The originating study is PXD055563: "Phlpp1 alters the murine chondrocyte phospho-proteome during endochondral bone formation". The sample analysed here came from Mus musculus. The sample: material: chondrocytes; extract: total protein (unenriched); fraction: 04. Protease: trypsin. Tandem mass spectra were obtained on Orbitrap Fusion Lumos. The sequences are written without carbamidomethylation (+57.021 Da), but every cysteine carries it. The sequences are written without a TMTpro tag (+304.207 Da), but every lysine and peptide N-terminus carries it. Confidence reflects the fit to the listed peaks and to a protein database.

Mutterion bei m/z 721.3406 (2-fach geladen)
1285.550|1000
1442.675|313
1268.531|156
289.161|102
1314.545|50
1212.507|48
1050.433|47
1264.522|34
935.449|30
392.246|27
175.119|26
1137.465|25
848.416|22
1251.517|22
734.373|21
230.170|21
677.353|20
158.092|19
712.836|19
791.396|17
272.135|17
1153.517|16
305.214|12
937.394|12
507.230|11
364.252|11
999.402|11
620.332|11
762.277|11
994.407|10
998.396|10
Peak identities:
| m/z | ion |
|---|---|
| 175.119 | y1 |
| 289.161 | y3 |
| 507.230 | y4 |
| 1050.433 | y13 |
| 392.246 | b1 |
| 620.332 | b5 |
| 677.353 | b6 |
| 734.373 | b7 |
| 791.396 | b8 |
| 848.416 | b9 |
| 935.449 | b10 |
| 1153.517 | b11 |
| 158.092 | y1-NH3 |
| 272.135 | y3-NH3 |
| 364.252 | a1 |
| 305.214 | tag ion |
Leading candidate: SGGGGGGGGSW(diox)GGR
How sure: strong
PTMs: dioxidation on W11; Formula: C51[13C]7H89N19[15N]2O22; Error: -0.0 ppm; Explained intensity: 19%; Cleavages seen: 9 of 13; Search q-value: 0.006; Organism: Mus musculus